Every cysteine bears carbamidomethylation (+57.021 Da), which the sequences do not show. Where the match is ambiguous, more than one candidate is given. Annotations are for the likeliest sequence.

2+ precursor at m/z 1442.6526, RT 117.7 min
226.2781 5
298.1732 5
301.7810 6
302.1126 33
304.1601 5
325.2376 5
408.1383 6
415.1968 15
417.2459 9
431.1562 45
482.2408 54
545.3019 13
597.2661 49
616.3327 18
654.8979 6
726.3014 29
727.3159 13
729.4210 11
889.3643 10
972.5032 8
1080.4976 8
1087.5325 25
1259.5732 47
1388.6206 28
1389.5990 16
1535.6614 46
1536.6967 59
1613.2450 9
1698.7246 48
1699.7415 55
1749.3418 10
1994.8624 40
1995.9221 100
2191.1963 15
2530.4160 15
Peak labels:
- 298.1732: int. PSL
- 302.1126: int. WD
- 304.1601: y(2)
- 408.1383: int. DEY
- 415.1968: int. IWD
- 417.2459: y(3)
- 431.1562: int. WDE
- 482.2408: b(4)
- 545.3019: y(4)
- 597.2661: b(5)
- 616.3327: y(5)
- 726.3014: b(6)
- 729.4210: y(6)
- 889.3643: b(7)
- 972.5032: y(8)
- 1087.5325: y(9)
- 1259.5732: y(11)
- 1388.6206: y(12)
- 1535.6614: y(13)
- 1698.7246: y(14)
- 1699.7415: y(14) 13C
- 1995.9221: y(17)
Peptide candidates:
1. (pyro)-QAIWDEYPSLYFEGDDNELAQLER, 0.99
Mods: cyclisation to pyroglutamate on the N-terminus; Formula: C130H182N30O45; Calculated mass: 2883.2875 Da; Precursor mass error: +1.1 ppm; Matched intensity: 76%; Bonds covered: 15 of 23; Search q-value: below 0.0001; Protein: diacylglycerol O-acyltransferase (SMACR_04324, A0A8S9A6D7); Location: 239-262

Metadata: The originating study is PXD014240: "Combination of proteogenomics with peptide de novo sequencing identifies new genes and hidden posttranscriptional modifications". The material is from Sordaria macrospora. Conditions of this sample: strain: R19027 (wild type); genotype: wild type; genome: PRJNA391581; material: mycelium; time: 7 days; medium: BMM liquid medium; method: trypsin digestion, pH 8. The peptides result from digestion with trypsin.